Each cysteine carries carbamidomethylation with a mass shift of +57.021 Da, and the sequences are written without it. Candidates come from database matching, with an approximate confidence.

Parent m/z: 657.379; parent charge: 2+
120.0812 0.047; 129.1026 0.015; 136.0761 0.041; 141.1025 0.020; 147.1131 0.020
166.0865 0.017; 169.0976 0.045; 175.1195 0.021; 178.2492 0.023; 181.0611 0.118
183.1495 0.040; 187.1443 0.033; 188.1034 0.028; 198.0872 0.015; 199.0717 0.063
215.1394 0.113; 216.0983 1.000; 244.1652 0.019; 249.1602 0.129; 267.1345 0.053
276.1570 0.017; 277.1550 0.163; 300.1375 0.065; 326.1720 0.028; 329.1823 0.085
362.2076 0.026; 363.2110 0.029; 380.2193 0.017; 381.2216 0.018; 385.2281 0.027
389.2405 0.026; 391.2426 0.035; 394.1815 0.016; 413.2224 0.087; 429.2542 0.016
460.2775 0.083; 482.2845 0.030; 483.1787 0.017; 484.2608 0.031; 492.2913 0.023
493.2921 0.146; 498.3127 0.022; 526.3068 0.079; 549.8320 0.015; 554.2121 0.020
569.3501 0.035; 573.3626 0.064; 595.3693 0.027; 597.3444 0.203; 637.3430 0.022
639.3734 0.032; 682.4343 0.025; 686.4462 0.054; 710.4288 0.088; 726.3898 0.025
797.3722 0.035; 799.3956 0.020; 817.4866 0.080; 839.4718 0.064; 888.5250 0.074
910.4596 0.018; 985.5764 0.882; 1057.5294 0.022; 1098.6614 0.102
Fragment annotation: 147.1131 = y1 +K | 276.1570 = y2 +E | 389.2405 = y3 +L | 460.2775 = y4 +A | 573.3626 = y5 +L | 686.4462 = y6 +L | 817.4866 = y7 +M | 888.5250 = y8 +A | 985.5764 = y9 +P | 493.2921 = y9^2+ | 1098.6614 = y10 +I | 549.8320 = y10^2+ | 216.0983 = b2 +SQ | 329.1823 = b3 +I | 129.1026 = y1-H2O | 198.0872 = b2-H2O | 199.0717 = b2-NH3 | 188.1034 = a2 | 141.1025 = int PA-CO | 169.0976 = int PA | 300.1375 = int PAM | 413.2224 = int IPAM | 429.2542 = int AMLL | 526.3068 = int PAMLL | 597.3444 = int PAMLLA
Best candidate: SQIPAMLLALEK, probability 0.99
Molecular formula: C59H104N14O17S; Theoretical neutral mass: 1312.7425 Da; Neutral mass: 1312.743 Da; Stretches of unproven order: S1-Q2

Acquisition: This sample is of Moorella thermoacetica ATCC 39073 origin. Recorded for this sample: strain: ATCC 39073. The digest was prepared with trypsin. Instrument: Orbitrap Fusion Lumos (fragmentation by HCD).